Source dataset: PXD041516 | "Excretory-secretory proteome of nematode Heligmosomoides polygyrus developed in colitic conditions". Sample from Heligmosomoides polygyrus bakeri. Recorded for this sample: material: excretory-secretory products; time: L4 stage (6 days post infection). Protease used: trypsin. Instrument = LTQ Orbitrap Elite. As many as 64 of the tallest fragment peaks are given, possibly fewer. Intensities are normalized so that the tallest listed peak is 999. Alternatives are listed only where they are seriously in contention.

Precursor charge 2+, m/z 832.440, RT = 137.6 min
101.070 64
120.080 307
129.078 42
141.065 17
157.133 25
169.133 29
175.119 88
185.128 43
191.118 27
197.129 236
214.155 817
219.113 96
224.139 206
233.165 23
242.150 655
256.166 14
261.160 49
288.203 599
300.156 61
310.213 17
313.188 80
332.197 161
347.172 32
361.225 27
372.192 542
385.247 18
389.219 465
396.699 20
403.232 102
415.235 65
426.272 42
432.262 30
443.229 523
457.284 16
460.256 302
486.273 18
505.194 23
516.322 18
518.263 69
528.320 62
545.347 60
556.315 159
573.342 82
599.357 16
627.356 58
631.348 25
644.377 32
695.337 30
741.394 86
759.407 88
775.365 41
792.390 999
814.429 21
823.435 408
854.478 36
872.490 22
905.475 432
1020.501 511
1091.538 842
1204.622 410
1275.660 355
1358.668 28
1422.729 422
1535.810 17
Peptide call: QLFALADIPYEDIR, 0.99
Mods: none; Theoretical neutral mass: 1662.8617 Da; Cleavages seen: 12 of 13; Protein: glutathione transferase (HPBE_LOCUS4656, A0A3P7WLV8); Location: 12-25; Measured neutral mass: 1662.865 Da; Residues whose order the peaks leave open: Y10-E11
Assigned peaks:
mz,ion
101.07,a1
120.08,imm(F)
157.13,int AL-CO
175.12,y1
185.13,int AL
191.12,int FA-CO
214.16,a2
219.11,int FA
224.14,b2-H2O
233.17,int LF-CO
242.15,b2
256.17,int ALA
261.16,int LF
288.20,y2
300.16,int LAD
332.20,int LFA
361.23,a3
372.19,b3-NH3
389.22,b3
403.23,y3
432.26,a4
443.23,b4-NH3
460.26,b4
505.19,int PYED
545.35,a5
556.32,b5-NH3
573.34,b5
627.36,b6-NH3
644.38,b6
695.34,y5
741.39,b7-H2O
759.41,b7
775.37,y6-NH3
792.39,y6
823.44,prec-H2O^2
854.48,b8-H2O
872.49,b8
905.48,y7
1020.50,y8
1091.54,y9
1204.62,y10
1275.66,y11
1358.67,b12-H2O
1422.73,y12
1535.81,y13